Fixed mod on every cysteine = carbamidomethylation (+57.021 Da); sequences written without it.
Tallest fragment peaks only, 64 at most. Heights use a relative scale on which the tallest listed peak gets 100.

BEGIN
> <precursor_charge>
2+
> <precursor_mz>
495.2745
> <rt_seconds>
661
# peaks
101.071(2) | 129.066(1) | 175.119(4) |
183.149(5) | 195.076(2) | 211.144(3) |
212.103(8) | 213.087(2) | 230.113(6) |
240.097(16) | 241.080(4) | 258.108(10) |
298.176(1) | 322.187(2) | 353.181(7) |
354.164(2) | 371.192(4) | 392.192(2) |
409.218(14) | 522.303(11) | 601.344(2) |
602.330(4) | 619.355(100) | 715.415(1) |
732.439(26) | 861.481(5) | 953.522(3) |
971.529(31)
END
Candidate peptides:
  QELPLSFR, probability 0.99
PTMs: none; Precursor mass error: +0.3 ppm; Explained intensity: 83%; Measured neutral mass: 988.534 Da; Order not fixed by the main ion series: none
Ion assignments: y1 at 175.119, y2 at 322.187, y3 at 409.218, y4 at 522.303, y5 at 619.355, y6 at 732.439, y7 at 861.481, b2 at 258.108, b3 at 371.192, y3-17 at 392.192, y5-18 at 601.344, y5-17 at 602.330, y6-17 at 715.415, b2-18 at 240.097, b2-17 at 241.080, b3-18 at 353.181, b3-17 at 354.164, a1 at 101.071, a2 at 230.113, internal-LP-28 at 183.149, internal-LP at 211.144, internal-PLS at 298.176

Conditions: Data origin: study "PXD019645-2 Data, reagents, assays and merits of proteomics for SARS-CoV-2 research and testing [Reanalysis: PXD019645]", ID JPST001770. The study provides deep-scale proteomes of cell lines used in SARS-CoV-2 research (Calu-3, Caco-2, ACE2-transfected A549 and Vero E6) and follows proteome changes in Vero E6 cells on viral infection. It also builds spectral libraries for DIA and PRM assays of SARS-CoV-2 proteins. Protease: trypsin. Instrument for these spectra: Orbitrap Fusion Lumos.